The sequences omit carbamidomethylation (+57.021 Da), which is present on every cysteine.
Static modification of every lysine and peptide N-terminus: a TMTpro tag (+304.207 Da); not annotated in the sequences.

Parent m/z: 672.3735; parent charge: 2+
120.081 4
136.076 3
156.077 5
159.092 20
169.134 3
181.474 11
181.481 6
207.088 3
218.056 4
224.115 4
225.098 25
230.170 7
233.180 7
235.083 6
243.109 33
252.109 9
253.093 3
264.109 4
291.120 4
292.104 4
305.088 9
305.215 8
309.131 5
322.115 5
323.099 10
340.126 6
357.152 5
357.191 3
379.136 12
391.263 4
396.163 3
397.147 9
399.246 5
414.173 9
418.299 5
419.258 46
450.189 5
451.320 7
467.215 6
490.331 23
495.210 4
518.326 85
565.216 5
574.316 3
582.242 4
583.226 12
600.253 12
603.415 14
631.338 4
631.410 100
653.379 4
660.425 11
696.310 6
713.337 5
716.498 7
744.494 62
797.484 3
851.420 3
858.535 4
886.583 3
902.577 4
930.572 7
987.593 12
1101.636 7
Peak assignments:
imm W: 159.09
internal-NH-28: 224.12
y2-18: 225.10
y2: 243.11
internal-NH: 252.11
cleaved tag: 305.22
internal-GNH: 309.13
y3-17: 340.13
y3: 357.15
internal-IWG: 357.19
a1: 391.26
y4-18: 396.16
y4-17: 397.15
y4: 414.17
b1: 419.26
a2: 490.33
internal-WGNH: 495.21
b2: 518.33
y5-18: 582.24
y5-17: 583.23
y5: 600.25
a3: 603.42
b3: 631.41
y6-17: 696.31
y6: 713.34
a4: 716.50
b4: 744.49
a5: 902.58
b5: 930.57
b6: 987.59
b7: 1101.64
Peptide call: NVIIWGNHS
Estimated confidence: 0.99
Modifications: only the fixed ones | Bonds covered: 7 of 8 | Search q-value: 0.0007 | Neutral mass: 1342.732 Da | Peptide ends: one end was not made by the enzyme | Order not fixed by the main ion series: H8-S9

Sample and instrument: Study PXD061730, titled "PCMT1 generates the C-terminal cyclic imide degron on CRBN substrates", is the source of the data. Organisms in this study: Homo sapiens and Mus musculus. The sample: run type: fraction series; material: hippocampus; tmt channels: wild type and Crbn knockout mice (4 each); fraction: 10. Enzyme used for proteolysis: trypsin. Precursors were fragmented using HCD; instrument: Orbitrap Eclipse.